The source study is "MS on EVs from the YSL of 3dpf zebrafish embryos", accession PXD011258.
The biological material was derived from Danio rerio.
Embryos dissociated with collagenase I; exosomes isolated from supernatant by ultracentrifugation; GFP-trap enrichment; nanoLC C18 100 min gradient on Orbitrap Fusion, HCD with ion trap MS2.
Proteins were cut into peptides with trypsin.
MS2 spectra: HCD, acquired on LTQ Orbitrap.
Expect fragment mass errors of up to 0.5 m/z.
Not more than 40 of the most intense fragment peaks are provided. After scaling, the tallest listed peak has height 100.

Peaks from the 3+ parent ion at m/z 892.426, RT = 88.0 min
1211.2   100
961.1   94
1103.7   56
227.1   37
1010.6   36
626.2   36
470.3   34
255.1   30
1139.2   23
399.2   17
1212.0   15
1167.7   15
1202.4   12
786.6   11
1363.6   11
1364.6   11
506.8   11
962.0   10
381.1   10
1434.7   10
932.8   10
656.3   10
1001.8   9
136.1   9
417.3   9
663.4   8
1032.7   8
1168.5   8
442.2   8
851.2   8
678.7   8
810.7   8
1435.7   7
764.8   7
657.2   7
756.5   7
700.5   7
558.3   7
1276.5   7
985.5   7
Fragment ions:
136.1	imm Y
227.1	a2
255.1	b2
381.1	b4-H2O
399.2	b4
417.3	y3
442.2	a5
470.3	b5
656.3	b6
663.4	y5
700.5	b13^2
786.6	y13^2
851.2	y14^2
932.8	y15^2
961.1	y16^2
985.5	y8
1001.8	y17-H2O^2 or y17-NH3^2
1010.6	y17^2
1103.7	y18^2
1139.2	y19^2
1167.7	y20^2
1202.4	y21-H2O^2 or y21-NH3^2
1211.2	y21^2
1276.5	y10
1363.6	y11
1364.6	y11 isotope
1434.7	y12
1435.7	y12 isotope
Proposed peptides: {"[Delta:H(2)C(2)]-VESGAWVGYEHASYQGHQFVLER": "very likely"}
Explained intensity: 82%; Bond coverage: 15 of 22; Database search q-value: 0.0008; Organism: Danio rerio